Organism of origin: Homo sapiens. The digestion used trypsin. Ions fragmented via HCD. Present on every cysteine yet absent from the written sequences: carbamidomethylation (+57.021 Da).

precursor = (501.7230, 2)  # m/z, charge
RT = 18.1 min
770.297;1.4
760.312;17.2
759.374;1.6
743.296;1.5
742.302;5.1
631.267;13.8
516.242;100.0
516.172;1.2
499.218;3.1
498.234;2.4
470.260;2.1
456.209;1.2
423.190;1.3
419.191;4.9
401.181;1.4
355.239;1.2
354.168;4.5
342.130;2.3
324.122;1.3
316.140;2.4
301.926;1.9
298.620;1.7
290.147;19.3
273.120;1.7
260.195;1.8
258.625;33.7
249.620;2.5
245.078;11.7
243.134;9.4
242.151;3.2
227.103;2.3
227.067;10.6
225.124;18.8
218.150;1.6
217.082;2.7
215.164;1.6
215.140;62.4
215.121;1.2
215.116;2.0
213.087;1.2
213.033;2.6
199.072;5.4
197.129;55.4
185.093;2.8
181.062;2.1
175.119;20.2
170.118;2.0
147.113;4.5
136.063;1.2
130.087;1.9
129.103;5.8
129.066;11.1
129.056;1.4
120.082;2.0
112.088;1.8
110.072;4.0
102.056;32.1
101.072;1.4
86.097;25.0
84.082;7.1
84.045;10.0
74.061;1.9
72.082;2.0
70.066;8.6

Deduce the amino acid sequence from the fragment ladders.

Neutral mass 1001.431 Da (precursor m/z 501.7230, 2+).

The y-ion series, read from the C-terminus, with a start of 19.018 (water plus a proton):
y1 175.119: +156.101 = R
y2 290.147: +115.028 = D
y3 419.191: +129.044 = E
y4 516.242: +97.051 = P
y5 631.267: +115.025 = D
y6 760.312: +129.045 = E
MH+ minus the last y ion: 242.13 = possibly E + L/I, or K + N

Together the steps give [gap 242.13]EDPEDR, with each open stretch written as its mass.

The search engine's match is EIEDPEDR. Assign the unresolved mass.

242.13: EI, 242.127 by calculation
Total: 1001.430 Da calculated, 1001.431 Da from the precursor.

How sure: confident, 99%
Peaks accounted for: [(70.066, "imm. P"), (84.045, "imm. E-H2O"), (86.097, "imm. L/I"), (102.056, "a1"), (112.088, "imm. R-NH3"), (175.119, "y1"), (185.093, "DP-CO internal"), (213.087, "DP internal"), (215.140, "a2"), (217.082, "ED-CO internal"), (225.124, "b2-H2O"), (227.067, "ED-H2O internal"), (227.103, "PE internal"), (243.134, "b2"), (245.078, "ED internal"), (249.620, "y4-H2O++"), (258.625, "y4++"), (273.120, "y2-NH3"), (290.147, "y2"), (316.140, "y5++"), (324.122, "EDP-H2O internal"), (342.130, "EDP internal"), (354.168, "b3-H2O"), (401.181, "y3-H2O"), (419.191, "y3"), (498.234, "y4-H2O"), (499.218, "y4-NH3"), (516.242, "y4"), (631.267, "y5"), (742.302, "y6-H2O"), (760.312, "y6")]